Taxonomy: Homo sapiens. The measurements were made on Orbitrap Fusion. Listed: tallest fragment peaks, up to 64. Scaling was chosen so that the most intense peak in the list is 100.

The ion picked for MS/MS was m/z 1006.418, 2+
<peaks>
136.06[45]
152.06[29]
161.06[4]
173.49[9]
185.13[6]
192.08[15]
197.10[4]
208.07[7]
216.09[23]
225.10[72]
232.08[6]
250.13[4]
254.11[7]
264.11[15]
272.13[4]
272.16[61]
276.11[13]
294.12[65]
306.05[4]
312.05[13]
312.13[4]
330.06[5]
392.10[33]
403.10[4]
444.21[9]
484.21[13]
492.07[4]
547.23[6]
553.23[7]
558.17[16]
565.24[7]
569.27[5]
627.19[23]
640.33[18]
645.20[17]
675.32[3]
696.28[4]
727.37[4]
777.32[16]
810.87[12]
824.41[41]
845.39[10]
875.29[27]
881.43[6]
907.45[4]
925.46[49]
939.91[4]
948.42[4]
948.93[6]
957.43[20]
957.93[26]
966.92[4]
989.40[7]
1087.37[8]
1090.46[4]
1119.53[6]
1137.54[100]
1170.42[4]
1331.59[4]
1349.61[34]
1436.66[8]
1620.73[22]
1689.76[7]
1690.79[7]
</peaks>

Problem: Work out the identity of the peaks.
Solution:
185.13 y1
197.10 a2
225.10 b2
254.11 int(PSS-18)
272.13 int(PSS)
272.16 y2
294.12 b3-98
392.10 b3
444.21 y4
484.21 int(PSSPD)
558.17 b5-18
565.24 b6-98
569.27 y11^2
640.33 y6
645.20 b6-18
675.32 y13^2
727.37 y7
777.32 b8-98
810.87 y16^2
824.41 y8
845.39 y17-98^2
875.29 b8
907.45 y9-18
925.46 y9
957.43 prec-98^2
957.93 prec-98^2 M+1
989.40 b10-98
1087.37 b10
1119.53 y11-18
1137.54 y11
1170.42 b11-18
1349.61 y13
1436.66 y14
1620.73 y16
1689.76 y17-98
1690.79 y17-98 M+1

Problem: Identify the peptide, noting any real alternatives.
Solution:
  SHS[Phospho]PSSPDPDTPSPVGDSR[Label:13C(6)15N(4)] (secure)

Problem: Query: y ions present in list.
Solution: y1, y2, y4, y6, y7, y8, y9, y11, y13, y14 and y16.

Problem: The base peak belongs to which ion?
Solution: The annotation at m/z 1137.54 is y11, which stands for the last 11 residues (PDTPSPVGDSR), charge 1+.

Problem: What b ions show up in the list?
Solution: b2, b3, b8 and b10.

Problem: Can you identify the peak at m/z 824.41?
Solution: The peak at m/z 824.41 is y8: the last 8 residues (PSPVGDSR), charge 1+.